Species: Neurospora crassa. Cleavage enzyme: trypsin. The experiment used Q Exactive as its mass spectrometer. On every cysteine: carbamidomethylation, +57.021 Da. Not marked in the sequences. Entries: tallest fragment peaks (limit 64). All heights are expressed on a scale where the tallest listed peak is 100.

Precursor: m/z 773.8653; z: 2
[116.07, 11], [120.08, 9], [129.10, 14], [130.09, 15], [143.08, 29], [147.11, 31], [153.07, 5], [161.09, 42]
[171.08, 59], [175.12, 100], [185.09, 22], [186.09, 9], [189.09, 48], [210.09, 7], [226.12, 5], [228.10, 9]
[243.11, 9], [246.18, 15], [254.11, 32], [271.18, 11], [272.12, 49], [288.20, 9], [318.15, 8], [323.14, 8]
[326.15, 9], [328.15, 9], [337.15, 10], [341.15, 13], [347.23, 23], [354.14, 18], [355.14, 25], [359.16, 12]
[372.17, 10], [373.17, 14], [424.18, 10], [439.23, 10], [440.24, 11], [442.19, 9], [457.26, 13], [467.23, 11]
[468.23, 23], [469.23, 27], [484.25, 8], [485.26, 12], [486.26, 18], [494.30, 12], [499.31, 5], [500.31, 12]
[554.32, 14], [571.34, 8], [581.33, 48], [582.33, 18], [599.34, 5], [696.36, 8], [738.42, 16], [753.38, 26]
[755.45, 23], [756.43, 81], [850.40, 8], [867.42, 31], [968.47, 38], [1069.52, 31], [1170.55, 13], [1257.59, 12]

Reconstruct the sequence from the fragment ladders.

The precursor at m/z 773.8653 with charge 2+ has a neutral mass of 1545.716 Da.

y ladder, read from the C-terminal end, beginning with water plus a proton (19.018):
y1 147.11: +128.09 = K
y2 246.18: +99.07 = V
y3 347.23: +101.05 = T
y4 494.30: +147.07 = F
y5 581.33: +87.03 = S
y6 696.36: +115.03 = D
y7 753.38: +57.02 = G
y8 867.42: +114.04 = N
y9 968.47: +101.05 = T
y10 1069.52: +101.05 = T
y12 1257.59: +188.07 = a mass that would fit G + M, or S + T
Spacing between the final y ion and MH+: 289.13 = an unread stretch

The steps fix <289.13><188.07>TTNGDSFTVK, where a mass stands for residues that they leave open.

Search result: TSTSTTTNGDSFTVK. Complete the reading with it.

289.13 Da is TST, whose residues add up to 289.127.
188.07 Da is ST, whose residues add up to 188.080.
Peptide mass: 1545.716 Da (calculated).

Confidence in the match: almost certain
What each peak is: {"120.08": "immonium F", "129.10": "y1-H2O", "130.09": "y1-NH3", "147.11": "y1", "161.09": "a2", "171.08": "b2-H2O", "189.09": "b2", "246.18": "y2", "272.12": "b3-H2O", "347.23": "y3", "359.16": "b4-H2O", "494.30": "y4", "581.33": "y5", "696.36": "y6", "753.38": "y7", "850.40": "y8-NH3", "867.42": "y8", "968.47": "y9", "1069.52": "y10", "1257.59": "y12"}